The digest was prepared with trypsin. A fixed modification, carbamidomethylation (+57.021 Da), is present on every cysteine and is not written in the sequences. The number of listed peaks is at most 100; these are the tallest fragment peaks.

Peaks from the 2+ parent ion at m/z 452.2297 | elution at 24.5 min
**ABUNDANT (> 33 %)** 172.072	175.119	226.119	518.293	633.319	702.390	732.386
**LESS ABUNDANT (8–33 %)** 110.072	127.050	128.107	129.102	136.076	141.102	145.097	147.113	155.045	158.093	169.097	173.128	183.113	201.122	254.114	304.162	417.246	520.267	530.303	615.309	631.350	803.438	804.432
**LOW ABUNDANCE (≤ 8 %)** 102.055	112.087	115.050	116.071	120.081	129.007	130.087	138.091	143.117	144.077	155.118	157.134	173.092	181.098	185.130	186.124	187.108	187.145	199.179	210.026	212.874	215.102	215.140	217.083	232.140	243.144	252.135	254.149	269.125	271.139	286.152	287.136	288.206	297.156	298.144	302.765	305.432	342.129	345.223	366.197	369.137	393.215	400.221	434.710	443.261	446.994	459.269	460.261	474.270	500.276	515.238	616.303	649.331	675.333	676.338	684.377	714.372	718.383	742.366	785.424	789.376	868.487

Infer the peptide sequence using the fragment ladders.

The precursor appears at m/z 452.2297 with charge 2+; its neutral mass is 902.445 Da.

Reading from the C-terminal end, the y series starts at water plus a proton (19.018):
y1 175.119: +156.101 = R
y2 304.162: +129.043 = E
y3 417.246: +113.084 = L/I
y4 518.293: +101.047 = T
y5 633.319: +115.026 = D
y6 732.386: +99.067 = V
Remaining mass between the last y ion and MH+: 171.07 = a gap that fits G + N (order open)

b ions read from the N-terminal end; the starting point is a proton (1.007):
b2 172.072: +171.065 = a gap that fits G + N (order open)
b3 271.139: +99.067 = V

Result: [gap 171.065]VDTLER, incomplete where a mass is shown. L stands for leucine or isoleucine, which have the same mass.

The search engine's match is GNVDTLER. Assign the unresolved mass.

GN weighs 171.064, for the gap of 171.065.
The peptide's calculated mass is 902.446 Da.

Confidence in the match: 0.99
Matched peaks:
102.055 imm E
112.087 imm R-NH3
144.077 a2
155.045 b2-NH3
158.093 y1-NH3
172.072 b2
175.119 y1
187.108 int(VD-CO)
187.145 int(TL-CO)
215.102 int(VD)
215.140 int(TL)
217.083 int(DT)
243.144 a3
254.114 b3-NH3
271.139 b3
286.152 y2-H2O
287.136 y2-NH3
304.162 y2
369.137 b4-NH3
400.221 y3-NH3
417.246 y3
518.293 y4
615.309 y5-H2O
633.319 y5
714.372 y6-H2O
732.386 y6